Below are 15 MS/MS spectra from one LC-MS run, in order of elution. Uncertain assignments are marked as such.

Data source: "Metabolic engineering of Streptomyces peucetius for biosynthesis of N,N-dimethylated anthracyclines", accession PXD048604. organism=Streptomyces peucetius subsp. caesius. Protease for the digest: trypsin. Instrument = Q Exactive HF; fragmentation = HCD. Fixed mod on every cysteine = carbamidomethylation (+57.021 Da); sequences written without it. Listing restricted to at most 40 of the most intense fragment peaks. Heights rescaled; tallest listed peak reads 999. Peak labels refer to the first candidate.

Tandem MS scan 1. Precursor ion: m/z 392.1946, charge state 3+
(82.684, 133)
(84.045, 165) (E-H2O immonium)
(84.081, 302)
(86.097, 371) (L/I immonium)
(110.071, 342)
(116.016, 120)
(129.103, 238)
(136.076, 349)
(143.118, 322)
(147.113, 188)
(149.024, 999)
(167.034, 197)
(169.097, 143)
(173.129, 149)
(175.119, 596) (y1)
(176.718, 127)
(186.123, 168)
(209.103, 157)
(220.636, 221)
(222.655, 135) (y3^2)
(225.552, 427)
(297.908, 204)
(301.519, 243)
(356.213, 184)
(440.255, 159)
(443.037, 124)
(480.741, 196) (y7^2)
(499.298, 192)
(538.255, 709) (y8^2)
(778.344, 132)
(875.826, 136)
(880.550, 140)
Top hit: VDEEEELRR
Assignment confidence: 0.65
Lower-ranked matches: other (0.35)
Precursor neutral mass: 1173.562 Da

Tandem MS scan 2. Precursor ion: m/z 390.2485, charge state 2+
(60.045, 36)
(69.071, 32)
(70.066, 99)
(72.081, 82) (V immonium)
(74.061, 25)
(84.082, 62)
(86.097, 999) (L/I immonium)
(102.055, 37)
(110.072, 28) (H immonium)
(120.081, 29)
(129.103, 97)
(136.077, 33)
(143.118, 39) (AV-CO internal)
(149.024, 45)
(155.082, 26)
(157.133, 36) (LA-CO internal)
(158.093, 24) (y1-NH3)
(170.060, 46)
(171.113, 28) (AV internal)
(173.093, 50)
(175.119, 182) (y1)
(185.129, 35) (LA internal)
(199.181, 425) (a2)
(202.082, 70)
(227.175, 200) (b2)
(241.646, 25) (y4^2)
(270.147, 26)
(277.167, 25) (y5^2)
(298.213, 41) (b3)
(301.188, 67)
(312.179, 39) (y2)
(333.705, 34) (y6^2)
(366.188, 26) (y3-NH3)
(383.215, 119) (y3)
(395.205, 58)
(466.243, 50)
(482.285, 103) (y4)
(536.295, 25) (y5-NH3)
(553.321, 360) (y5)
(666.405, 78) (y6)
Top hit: ILAVAHR
Assignment confidence: 0.90
Lower-ranked matches: LLAVAHR (0.05)
Share of listed intensity explained: 77%; Precursor neutral mass: 778.482 Da

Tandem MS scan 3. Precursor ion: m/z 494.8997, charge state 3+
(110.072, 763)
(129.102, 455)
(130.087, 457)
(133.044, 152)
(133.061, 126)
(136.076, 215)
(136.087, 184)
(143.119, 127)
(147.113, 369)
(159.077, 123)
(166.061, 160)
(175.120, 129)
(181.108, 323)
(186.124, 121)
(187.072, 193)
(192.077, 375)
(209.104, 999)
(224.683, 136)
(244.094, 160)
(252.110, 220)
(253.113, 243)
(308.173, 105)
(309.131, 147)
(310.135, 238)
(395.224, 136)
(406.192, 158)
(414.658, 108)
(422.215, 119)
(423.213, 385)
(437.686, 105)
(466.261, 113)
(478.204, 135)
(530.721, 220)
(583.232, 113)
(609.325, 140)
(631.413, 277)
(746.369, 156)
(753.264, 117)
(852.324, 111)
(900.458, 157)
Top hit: not identified
Precursor neutral mass: 1481.677 Da

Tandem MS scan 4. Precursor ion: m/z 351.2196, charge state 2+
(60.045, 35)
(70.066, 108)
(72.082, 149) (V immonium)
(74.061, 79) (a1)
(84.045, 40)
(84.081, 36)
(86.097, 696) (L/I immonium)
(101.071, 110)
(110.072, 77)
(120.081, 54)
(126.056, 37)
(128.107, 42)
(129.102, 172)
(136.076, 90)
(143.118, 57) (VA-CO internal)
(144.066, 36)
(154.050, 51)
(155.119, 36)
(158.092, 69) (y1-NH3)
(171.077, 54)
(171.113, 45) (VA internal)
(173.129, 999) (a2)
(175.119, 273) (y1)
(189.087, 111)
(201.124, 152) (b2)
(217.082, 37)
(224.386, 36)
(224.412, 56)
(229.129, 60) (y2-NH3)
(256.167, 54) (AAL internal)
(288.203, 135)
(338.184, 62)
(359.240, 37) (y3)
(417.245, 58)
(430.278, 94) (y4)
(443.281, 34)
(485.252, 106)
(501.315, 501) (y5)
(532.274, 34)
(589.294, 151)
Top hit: TVAALAR
Assignment confidence: 0.65
Lower-ranked matches: other (0.35)
Precursor neutral mass: 700.425 Da

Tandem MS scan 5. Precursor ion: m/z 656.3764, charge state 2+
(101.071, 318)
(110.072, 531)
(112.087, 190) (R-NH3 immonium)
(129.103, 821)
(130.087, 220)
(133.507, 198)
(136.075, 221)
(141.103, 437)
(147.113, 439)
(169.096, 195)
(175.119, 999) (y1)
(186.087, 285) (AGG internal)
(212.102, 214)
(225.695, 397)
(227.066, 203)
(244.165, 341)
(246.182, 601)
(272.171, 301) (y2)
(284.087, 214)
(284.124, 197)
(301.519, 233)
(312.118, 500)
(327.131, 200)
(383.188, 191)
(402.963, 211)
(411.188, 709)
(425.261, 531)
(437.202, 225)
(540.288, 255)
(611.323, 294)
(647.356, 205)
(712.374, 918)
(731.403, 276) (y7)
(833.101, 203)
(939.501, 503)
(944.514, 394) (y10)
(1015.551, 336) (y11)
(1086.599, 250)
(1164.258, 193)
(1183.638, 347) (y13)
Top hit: KPAAGGVTTSGLPR
Assignment confidence: 0.98
Share of listed intensity explained: 22%; Taxon: Streptomyces peucetius; Precursor neutral mass: 1310.738 Da

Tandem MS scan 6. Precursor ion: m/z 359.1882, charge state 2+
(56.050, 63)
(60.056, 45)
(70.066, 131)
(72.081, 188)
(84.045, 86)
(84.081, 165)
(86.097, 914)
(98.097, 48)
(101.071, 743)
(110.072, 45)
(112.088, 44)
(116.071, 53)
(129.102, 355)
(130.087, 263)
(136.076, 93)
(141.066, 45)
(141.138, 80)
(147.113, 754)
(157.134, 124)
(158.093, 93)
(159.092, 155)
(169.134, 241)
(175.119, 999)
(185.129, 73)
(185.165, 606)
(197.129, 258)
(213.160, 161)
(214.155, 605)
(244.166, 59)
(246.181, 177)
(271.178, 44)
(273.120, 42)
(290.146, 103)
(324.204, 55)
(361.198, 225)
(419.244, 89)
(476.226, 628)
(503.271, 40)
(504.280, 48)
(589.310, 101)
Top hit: unknown
Precursor neutral mass: 716.362 Da

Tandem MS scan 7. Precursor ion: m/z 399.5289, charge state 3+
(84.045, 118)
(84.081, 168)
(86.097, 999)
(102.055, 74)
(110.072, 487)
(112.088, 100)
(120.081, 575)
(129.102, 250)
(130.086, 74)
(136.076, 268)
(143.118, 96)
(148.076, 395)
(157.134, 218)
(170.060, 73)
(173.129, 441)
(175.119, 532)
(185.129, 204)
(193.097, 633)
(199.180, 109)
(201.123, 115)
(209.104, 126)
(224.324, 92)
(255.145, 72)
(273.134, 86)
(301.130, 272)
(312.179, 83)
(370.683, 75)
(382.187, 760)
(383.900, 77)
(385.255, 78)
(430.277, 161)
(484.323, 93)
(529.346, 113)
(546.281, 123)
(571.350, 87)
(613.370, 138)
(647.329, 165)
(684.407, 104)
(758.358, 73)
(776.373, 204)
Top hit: no confident match
Precursor neutral mass: 1195.565 Da

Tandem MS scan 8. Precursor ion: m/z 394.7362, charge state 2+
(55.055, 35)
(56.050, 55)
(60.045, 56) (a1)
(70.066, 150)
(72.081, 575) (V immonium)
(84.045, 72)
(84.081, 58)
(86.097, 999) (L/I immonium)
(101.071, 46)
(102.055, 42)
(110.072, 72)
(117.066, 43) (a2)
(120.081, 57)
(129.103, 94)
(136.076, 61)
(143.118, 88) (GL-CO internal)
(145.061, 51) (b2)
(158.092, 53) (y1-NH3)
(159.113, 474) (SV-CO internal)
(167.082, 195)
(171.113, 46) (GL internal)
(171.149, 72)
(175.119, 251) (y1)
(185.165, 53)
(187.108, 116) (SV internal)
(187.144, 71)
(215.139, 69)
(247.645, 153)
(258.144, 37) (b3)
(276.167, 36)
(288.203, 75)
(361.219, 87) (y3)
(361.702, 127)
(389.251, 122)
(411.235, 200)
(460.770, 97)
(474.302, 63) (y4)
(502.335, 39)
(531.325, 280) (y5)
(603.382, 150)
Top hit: SGLGLSVR
Assignment confidence: 0.80
Lower-ranked matches: other (0.20)
Precursor neutral mass: 787.458 Da

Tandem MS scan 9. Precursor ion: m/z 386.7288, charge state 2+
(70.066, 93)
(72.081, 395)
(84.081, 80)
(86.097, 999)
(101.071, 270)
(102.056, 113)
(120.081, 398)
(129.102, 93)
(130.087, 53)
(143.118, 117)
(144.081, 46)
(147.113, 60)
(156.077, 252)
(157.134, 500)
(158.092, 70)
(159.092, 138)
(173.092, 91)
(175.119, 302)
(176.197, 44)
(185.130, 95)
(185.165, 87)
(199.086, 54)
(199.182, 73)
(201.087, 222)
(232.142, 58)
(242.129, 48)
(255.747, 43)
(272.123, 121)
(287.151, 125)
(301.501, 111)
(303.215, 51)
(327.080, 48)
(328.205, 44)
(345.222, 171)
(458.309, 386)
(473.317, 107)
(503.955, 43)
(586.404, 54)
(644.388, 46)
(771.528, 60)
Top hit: none found
Precursor neutral mass: 771.443 Da

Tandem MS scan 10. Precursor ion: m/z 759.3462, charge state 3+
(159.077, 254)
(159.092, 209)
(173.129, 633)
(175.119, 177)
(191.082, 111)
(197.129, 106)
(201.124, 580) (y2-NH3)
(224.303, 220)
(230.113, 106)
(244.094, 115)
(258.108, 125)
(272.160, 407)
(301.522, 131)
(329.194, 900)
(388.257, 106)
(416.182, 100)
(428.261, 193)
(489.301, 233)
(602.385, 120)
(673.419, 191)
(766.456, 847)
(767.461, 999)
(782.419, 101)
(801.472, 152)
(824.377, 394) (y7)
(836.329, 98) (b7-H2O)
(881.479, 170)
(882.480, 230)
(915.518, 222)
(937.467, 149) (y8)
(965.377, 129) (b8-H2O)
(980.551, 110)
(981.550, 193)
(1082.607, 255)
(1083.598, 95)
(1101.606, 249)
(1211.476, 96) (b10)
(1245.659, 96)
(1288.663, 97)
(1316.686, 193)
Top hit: ECEQHGIELDQLTDDQFAK
Assignment confidence: 0.60
Lower-ranked matches: other (0.40)
Precursor neutral mass: 2275.017 Da
Looks chimeric with: SIAYTVDPQLVPGR, charge 2, m/z 758.41; its peaks: 175.119 is y1 | 272.160 is b3 | 329.194 is y3 | 428.261 is y4 | 766.456 is y7 | 881.479 is y8 | 980.551 is y9

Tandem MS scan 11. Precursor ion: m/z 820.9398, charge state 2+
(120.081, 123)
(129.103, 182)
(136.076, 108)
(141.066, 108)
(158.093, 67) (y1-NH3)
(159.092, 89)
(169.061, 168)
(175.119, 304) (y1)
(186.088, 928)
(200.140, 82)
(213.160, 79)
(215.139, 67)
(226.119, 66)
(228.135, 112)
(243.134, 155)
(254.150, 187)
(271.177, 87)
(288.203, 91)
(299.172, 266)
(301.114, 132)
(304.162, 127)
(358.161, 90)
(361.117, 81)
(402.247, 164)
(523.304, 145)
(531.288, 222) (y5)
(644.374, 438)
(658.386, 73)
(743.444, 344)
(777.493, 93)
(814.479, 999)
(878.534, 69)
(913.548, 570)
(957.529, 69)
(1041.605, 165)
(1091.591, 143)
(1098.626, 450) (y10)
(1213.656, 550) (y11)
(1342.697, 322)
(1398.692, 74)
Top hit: AVADADQLLGRLAGDR
Assignment confidence: 0.50
Lower-ranked matches: NGLHRNGTFLEVQR (0.20); other (0.30)
Precursor neutral mass: 1639.865 Da

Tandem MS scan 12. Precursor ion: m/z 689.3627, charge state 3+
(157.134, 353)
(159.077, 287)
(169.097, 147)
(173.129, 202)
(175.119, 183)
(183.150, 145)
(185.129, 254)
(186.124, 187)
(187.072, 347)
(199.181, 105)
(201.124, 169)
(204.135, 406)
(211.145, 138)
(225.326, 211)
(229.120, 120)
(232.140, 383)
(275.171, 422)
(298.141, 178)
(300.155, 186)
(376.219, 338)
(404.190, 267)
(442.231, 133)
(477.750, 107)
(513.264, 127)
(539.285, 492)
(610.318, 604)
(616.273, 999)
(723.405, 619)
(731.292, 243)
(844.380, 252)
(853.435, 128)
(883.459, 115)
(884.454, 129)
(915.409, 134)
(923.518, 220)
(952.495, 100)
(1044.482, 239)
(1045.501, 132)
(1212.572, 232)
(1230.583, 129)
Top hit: unassigned
Precursor neutral mass: 2065.066 Da

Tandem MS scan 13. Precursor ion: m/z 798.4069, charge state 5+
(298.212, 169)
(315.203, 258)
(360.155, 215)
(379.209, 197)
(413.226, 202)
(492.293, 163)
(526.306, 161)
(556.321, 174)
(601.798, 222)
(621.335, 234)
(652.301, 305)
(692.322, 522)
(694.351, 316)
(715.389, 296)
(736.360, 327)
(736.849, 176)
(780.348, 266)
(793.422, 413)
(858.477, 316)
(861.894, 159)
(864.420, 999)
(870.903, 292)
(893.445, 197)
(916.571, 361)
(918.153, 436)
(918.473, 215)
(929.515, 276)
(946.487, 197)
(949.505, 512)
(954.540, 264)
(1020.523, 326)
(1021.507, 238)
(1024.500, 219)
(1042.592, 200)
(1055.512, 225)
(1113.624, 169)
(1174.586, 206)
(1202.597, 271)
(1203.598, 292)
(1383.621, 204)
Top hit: none found
Precursor neutral mass: 3986.998 Da

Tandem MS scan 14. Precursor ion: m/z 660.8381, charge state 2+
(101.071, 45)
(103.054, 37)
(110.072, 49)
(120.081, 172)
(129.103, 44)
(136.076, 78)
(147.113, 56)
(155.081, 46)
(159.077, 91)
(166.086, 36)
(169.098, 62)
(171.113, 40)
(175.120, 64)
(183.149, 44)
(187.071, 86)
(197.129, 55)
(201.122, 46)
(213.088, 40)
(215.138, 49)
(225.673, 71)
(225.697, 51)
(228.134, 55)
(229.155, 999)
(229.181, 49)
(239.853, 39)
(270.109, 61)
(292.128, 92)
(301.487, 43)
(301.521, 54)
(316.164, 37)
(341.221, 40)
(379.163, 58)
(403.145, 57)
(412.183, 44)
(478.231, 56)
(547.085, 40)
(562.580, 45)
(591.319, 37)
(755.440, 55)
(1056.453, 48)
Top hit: unknown
Precursor neutral mass: 1319.662 Da

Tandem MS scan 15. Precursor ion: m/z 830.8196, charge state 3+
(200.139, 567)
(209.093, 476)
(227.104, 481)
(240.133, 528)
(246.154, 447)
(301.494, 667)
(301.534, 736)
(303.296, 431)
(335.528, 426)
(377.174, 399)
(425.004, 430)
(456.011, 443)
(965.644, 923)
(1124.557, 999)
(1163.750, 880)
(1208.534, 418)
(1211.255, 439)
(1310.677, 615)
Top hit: no peptide assigned
Precursor neutral mass: 2489.437 Da